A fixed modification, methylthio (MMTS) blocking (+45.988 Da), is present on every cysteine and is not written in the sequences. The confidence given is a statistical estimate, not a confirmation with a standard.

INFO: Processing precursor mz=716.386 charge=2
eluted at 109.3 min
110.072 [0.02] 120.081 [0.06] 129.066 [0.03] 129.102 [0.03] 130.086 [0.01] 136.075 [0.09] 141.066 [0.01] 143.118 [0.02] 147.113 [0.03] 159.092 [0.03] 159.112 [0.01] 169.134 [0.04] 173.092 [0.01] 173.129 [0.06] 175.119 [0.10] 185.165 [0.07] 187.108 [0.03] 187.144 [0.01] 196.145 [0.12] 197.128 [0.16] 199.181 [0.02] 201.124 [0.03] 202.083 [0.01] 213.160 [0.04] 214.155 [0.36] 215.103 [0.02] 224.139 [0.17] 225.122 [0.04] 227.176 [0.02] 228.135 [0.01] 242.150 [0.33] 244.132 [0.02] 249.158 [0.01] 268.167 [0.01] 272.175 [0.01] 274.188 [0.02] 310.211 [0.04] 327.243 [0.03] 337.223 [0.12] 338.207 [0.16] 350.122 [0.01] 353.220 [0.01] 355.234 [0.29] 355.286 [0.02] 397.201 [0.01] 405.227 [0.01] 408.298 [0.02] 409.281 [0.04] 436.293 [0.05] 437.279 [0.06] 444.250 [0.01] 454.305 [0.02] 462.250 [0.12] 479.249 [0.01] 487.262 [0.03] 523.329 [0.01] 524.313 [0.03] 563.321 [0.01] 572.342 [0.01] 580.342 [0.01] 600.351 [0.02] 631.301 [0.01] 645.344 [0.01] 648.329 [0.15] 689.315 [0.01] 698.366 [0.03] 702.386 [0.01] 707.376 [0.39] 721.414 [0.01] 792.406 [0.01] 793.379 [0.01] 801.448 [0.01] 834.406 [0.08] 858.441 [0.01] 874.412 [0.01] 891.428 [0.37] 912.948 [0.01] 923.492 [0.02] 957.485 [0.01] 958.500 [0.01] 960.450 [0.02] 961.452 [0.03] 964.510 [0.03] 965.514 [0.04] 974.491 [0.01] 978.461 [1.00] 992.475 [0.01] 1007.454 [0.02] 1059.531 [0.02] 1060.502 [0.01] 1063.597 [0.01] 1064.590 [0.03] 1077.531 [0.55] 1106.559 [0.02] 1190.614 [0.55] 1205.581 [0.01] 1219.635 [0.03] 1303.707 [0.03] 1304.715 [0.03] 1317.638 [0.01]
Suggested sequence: QLLVSGWWGMVR - firm, 99%
Molecular formula: C67H102N18O15S; Monoisotopic mass: 1430.7493 Da; Bond coverage: 11 of 11; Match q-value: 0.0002; Protein's organism: Rattus norvegicus; Measured neutral mass: 1430.757 Da; Stretches of unproven order: none
Peak identities: 159.092 imm(W) | 159.112 internal VS-CO | 175.119 y1 | 185.165 internal LV-CO | 187.108 internal VS | 199.181 internal LL-CO | 213.160 internal LV | 214.155 a2 | 224.139 b2-H2O | 225.122 b2-NH3 | 227.176 internal LL | 242.150 b2 | 274.188 y2 | 327.243 a3 | 337.223 b3-H2O | 338.207 b3-NH3 | 355.234 b3 | 405.227 y3 | 436.293 b4-H2O | 437.279 b4-NH3 | 454.305 b4 | 462.250 y4 | 523.329 b5-H2O | 524.313 b5-NH3 | 580.342 b6-H2O | 631.301 y5-NH3 | 648.329 y5 | 707.376 p-H2O 2+ | 834.406 y6 | 891.428 y7 | 960.450 y8-H2O | 978.461 y8 | 1060.502 y9-NH3 | 1077.531 y9 | 1190.614 y10 | 1303.707 y11 | 1304.715 y11 iso1

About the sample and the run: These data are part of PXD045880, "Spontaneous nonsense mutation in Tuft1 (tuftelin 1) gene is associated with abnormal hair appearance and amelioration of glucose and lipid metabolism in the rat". The sample was obtained from Rattus norvegicus. The protease here was trypsin. Fragment spectra were generated by HCD and measured on Orbitrap Exploris 480.